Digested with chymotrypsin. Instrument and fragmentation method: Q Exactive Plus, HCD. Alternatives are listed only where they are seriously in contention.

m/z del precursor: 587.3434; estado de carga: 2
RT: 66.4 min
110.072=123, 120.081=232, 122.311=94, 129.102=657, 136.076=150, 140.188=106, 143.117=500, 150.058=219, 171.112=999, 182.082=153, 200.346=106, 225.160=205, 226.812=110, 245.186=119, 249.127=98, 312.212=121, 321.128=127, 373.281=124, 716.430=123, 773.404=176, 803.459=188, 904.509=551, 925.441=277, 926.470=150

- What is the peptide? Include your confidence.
  1. VAVTSSNAAKLL	confident

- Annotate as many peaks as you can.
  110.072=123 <unassigned>, 120.081=232 <unassigned>, 122.311=94 <unassigned>, 129.102=657 <unassigned>, 136.076=150 <unassigned>, 140.188=106 <unassigned>, 143.117=500 <a2>, 150.058=219 <unassigned>, 171.112=999 <b2>, 182.082=153 <unassigned>, 200.346=106 <unassigned>, 225.160=205 <unassigned>, 226.812=110 <unassigned>, 245.186=119 <y2>, 249.127=98 <unassigned>, 312.212=121 <unassigned>, 321.128=127 <unassigned>, 373.281=124 <y3>, 716.430=123 <y7>, 773.404=176 <unassigned>, 803.459=188 <y8>, 904.509=551 <y9>, 925.441=277 <unassigned>, 926.470=150 <unassigned>

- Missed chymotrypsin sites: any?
  1; cleavage was missed after L11.